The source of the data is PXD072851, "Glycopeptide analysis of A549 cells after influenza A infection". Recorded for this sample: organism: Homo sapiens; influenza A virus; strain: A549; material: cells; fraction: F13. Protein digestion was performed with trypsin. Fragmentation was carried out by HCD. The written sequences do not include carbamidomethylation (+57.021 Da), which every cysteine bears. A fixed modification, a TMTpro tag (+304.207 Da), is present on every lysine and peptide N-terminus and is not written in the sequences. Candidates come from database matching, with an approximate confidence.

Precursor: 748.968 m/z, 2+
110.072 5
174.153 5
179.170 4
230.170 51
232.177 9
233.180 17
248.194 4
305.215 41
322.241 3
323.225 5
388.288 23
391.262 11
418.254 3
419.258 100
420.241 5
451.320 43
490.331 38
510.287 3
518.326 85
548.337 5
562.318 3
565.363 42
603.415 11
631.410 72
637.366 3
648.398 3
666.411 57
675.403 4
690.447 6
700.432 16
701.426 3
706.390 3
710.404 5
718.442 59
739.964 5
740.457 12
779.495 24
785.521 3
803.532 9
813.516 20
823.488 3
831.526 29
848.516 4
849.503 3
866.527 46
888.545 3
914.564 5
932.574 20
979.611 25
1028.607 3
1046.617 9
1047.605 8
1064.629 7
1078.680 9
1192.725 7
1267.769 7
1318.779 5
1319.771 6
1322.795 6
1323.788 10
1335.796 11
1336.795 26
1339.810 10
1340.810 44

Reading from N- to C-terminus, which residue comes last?
Lysine, written K.

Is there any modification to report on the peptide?
No modification to report.

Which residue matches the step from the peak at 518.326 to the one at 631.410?
The two peaks differ by 113.084; this matches leucine or isoleucine (L/I), residue mass 113.084.

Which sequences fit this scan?
1. NVLSLTNK (99%)

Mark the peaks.
451.32: y1, 565.36: y2, 666.41: y3, 779.50: y4, 866.53: y5, 979.61: y6, 1078.68: y7, 419.26: b1, 518.33: b2, 631.41: b3, 718.44: b4, 831.53: b5, 932.57: b6, 1046.62: b7, 548.34: y2-NH3, 648.40: y3-H2O, 848.52: y5-H2O, 849.50: y5-NH3, 700.43: b4-H2O, 813.52: b5-H2O, 914.56: b6-H2O, 1028.61: b7-H2O, 391.26: a1, 490.33: a2, 603.42: a3, 690.45: a4, 803.53: a5, 739.96: precursor-H2O++, 740.46: precursor-NH3++, 305.22: whole tag